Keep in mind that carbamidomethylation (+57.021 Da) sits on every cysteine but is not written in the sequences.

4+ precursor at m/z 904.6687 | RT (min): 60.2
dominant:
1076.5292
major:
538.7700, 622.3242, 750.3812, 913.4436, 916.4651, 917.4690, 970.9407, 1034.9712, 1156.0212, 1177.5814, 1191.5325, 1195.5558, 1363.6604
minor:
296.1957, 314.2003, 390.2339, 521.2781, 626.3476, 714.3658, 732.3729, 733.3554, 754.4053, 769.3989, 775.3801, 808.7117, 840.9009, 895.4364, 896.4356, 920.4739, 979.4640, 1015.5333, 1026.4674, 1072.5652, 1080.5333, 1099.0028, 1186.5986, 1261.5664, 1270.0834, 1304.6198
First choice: AVAAAHTFFVGNPEHMEMQQNLDYYQTMSGVK with an M+1 precursor
Posterior probability: 90%
Molecular formula: C159H236N42O49S3 | Calculated monoisotopic mass: 3613.6428 Da | Explained intensity: 60% | Bond coverage: 18 of 31 | Protein's organism: Homo sapiens | Precursor neutral mass: 3614.646 Da (M+1 peak) | Residues whose order the peaks leave open: A1-H6, P13-H15, E17-M18, Q26-M28, S29-K32
Labelled peaks: 390.23 -> y4; 521.28 -> b6; 622.32 -> b7; 732.37 -> y7-H2O; 733.36 -> y7-NH3; 750.38 -> y7; 769.40 -> b8; 775.38 -> b15^2; 808.71 -> b22^3; 840.90 -> b16^2; 895.44 -> y8-H2O; 896.44 -> y8-H2O 13C; 913.44 -> y8; 916.47 -> b9; 917.47 -> b9 13C; 970.94 -> b18^2; 1015.53 -> b10; 1034.97 -> b19^2; 1072.57 -> b11; 1099.00 -> b20^2; 1156.02 -> b21^2; 1186.60 -> b12; 1191.53 -> y10; 1261.57 -> b23-NH3^2; 1270.08 -> b23^2; 1304.62 -> y11

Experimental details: Derived from Homo sapiens. Digested with trypsin. Precursor fragmentation: HCD.